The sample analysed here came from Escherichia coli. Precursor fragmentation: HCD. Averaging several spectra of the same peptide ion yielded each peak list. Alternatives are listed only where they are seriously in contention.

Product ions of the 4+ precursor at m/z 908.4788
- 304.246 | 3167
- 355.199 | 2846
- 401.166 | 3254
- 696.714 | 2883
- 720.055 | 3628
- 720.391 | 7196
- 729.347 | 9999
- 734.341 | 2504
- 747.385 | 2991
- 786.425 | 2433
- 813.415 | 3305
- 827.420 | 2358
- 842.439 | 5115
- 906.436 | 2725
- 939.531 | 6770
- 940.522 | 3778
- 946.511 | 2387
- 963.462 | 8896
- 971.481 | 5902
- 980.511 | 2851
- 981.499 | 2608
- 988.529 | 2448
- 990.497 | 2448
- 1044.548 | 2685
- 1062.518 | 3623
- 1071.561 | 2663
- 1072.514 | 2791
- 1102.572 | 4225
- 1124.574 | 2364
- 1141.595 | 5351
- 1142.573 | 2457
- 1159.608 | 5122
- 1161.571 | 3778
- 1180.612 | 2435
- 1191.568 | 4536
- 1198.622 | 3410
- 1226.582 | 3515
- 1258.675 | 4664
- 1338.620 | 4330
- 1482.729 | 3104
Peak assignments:
- 729.347: y7
- 842.439: y8 +L
- 971.481: y9 +E
- 1141.595: y11 +AV
- 963.462: y19(2+)
- 990.497: b10
- 1124.574: b22(2+)
- 355.199: y3-18
- 827.420: b9-64
- 1044.548: b20-18(2+)
- 1180.612: b23-17(2+)
Best candidate: IAAGTQTM(ox)TVYKPITLLAN(deam)TAAEIAVELGNGQEPK 60%